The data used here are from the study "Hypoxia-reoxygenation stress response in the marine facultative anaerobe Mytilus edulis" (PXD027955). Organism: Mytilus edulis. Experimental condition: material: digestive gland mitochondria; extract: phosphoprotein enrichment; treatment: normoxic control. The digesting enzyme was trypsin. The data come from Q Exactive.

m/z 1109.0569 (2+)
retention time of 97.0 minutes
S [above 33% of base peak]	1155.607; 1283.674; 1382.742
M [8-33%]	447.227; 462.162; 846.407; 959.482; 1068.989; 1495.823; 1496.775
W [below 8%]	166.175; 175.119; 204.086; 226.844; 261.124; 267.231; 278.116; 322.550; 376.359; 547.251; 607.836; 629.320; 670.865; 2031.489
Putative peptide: IM[+15.9949]DQAM[+15.9949]LVGAPVIGLNDSGGAR 0.90
Modifications: oxidation on M2 and oxidation on M6 | Molecular formula: C92H157N27O32S2 | Monoisotopic mass: 2216.0929 Da | Mass error: +2.8 ppm | Explained intensity: 77% | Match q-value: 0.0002 | Organism: Mytilus edulis | Measured neutral mass: 2216.099 Da | Order not shown by the fragments: I1-M2, D3-M6, G9-A10, P11-V12, G14-D17, S18-A21
Annotation:
y(1)+: 175.119
y(5)+: 447.227
y(9)+: 846.407
y(10)+: 959.482
y(12)+: 1155.607
y(14)+: 1283.674
y(15)+: 1382.742
y(16)+: 1495.823
b(2)+: 261.124
internal-M[+15.9949]DQA: 462.162